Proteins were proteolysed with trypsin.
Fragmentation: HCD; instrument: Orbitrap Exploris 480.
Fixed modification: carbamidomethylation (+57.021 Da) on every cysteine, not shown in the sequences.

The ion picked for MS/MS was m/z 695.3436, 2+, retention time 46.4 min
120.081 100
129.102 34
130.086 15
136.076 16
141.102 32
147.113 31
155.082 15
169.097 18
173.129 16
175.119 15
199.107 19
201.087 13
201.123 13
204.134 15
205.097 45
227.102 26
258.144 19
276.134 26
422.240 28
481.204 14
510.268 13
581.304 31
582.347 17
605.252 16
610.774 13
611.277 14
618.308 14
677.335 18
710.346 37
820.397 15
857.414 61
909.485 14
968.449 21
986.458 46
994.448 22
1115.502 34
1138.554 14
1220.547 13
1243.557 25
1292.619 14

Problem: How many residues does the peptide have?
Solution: The peptide has 12 residues.

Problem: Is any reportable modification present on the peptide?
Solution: No.

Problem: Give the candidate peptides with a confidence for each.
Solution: PGPNDTTWVFQK, probability 99%

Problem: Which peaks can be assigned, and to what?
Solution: 120.081 (F immonium), 129.102 (y1-H2O), 147.113 (y1), 422.240 (y3), 968.449 (b9), 258.144 (y2-NH3), 130.086 (y1-NH3), 155.082 (b2), 909.485 (y7), 481.204 (b5), 618.308 (y10^2+), 1292.619 (y11), 1138.554 (y9)

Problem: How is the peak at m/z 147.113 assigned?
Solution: m/z 147.113 is identified as y1, representing the last residue (K), charge 1+.

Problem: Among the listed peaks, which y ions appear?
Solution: y1, y3, y7, y9, y10 and y11.

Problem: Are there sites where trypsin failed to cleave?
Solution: No missed sites.

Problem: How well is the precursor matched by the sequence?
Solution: From the calculated m/z, 695.3435, an error of +0.1 ppm follows.